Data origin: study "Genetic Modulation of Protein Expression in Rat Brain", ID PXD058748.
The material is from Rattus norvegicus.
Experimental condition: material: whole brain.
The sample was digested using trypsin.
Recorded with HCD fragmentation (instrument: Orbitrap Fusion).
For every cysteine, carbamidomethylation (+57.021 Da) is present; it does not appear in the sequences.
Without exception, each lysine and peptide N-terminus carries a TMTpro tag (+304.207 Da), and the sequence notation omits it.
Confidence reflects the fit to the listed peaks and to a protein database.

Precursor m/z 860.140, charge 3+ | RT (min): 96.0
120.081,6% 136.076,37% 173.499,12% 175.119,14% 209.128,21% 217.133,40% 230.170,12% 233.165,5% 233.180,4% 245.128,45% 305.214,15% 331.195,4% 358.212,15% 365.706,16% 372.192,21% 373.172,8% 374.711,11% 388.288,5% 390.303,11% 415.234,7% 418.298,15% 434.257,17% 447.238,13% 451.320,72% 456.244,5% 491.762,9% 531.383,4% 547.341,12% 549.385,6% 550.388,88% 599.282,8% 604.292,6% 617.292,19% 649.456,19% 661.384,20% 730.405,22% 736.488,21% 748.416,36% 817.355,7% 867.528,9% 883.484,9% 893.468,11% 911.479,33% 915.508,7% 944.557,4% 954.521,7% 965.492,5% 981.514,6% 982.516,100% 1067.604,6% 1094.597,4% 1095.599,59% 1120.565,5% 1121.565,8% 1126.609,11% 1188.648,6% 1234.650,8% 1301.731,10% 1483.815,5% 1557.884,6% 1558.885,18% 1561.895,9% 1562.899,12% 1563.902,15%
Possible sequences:
1. ELNSYAIPFLGSDMSVVK	very high, 99%
Mods: only the fixed ones; Chemical formula: C105[13C]14H190N22[15N]4O34S; Calculated mass: 2577.4010 Da; Bonds covered: 13 of 17; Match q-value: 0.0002; Taxon: Rattus norvegicus; Measured neutral mass: 2577.398 Da
Peak labels: 451.320 y1, 550.388 y2, 649.456 y3, 736.488 y4, 867.528 y5, 1126.609 y8, 1483.815 y11, 434.257 b1, 547.341 b2, 661.384 b3, 748.416 b4, 911.479 b5, 982.516 b6, 1095.599 b7, 730.405 b4-H2O, 893.468 b5-H2O, 965.492 b6-NH3, 883.484 a5, 954.521 a6, 1067.604 a7, 217.133 int PF-CO, 245.128 int PF, 358.212 int IPF, 373.172 int LGSD, 415.234 int PFLG, 617.292 int PFLGSD, 120.081 imm. F, 136.076 imm. Y, 305.214 intact tag